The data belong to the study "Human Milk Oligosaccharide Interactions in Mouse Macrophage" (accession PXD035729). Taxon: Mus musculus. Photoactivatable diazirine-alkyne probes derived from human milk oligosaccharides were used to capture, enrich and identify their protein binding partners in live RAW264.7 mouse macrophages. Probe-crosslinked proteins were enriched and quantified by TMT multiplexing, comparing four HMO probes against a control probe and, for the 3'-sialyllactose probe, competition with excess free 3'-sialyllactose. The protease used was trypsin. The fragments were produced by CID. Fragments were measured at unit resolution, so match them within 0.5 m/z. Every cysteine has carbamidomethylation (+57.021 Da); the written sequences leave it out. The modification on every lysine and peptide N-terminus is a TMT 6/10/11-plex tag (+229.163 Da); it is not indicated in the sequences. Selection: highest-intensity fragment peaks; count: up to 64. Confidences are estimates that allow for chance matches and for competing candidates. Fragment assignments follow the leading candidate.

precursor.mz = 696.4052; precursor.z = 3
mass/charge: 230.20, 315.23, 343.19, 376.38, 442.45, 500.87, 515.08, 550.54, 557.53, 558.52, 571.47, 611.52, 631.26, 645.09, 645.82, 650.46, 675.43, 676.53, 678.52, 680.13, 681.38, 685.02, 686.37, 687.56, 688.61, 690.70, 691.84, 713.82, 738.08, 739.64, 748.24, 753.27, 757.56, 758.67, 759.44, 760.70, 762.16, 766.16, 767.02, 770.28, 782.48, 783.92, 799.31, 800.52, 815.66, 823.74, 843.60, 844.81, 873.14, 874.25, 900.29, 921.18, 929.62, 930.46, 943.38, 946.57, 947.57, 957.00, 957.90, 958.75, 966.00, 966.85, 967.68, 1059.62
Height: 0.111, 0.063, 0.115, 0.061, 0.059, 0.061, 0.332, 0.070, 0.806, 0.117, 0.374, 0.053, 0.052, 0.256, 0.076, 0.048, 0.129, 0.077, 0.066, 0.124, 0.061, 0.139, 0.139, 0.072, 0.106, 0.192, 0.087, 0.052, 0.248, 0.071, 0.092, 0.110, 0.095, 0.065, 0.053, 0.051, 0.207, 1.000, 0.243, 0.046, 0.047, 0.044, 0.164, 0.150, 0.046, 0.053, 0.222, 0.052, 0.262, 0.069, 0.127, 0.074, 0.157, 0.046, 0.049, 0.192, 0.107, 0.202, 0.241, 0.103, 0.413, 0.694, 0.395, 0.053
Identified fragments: 315.23 [a1]; 343.19 [b1]; 442.45 [b2]; 515.08 [b5^2]; 557.53 [b3]; 558.52 [b3 iso1]; 571.47 [b6^2]; 645.09 [b7^2]; 688.61 [b8^2]; 690.70 [p-H2O^3]; 753.27 [b9-H2O^2]; 762.16 [b9^2]; 766.16 [y10^2]; 782.48 [y6-NH3]; 799.31 [y6]; 823.74 [y11^2]; 843.60 [b10^2]; 873.14 [y12^2]; 900.29 [b11^2]; 946.57 [y7]; 947.57 [y7 iso1]; 957.00 [b12^2]; 1059.62 [y8]
Best hit: LVDKNIFSFYLNR
Certainty: 0.99
Competing matches: n/a
Chemical formula: C93[13C]8H157N21[15N]2O24 | Precursor mass error: -2.1 ppm | Explained intensity: 51% | Bond coverage: 11 of 12